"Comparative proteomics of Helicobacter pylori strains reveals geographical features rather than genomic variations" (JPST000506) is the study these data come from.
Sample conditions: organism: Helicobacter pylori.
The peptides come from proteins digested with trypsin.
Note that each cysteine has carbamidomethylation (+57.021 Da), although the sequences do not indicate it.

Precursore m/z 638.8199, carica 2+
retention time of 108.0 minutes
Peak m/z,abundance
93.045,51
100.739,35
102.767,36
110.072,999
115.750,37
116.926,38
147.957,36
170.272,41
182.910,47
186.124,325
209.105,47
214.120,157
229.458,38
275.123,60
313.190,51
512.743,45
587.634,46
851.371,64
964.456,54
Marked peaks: y7 = 851.371, y8 = 964.456, b2 = 214.120, b3 = 313.190, a2 = 186.124
Candidates, best first:
* NVVITQGNEM[+15.9949]R | 90%
PTMs: oxidation on M10; Chemical formula: C51H89N17O19S; Monoisotopic mass: 1275.6241 Da; Precursor error: +0.9 ppm; Share of listed intensity explained: 30%; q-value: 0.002; From protein: Hydrogenase maturation factor HypA (hypA, A0A293UX62); Residues: 98-108; Neutral mass: 1275.625 Da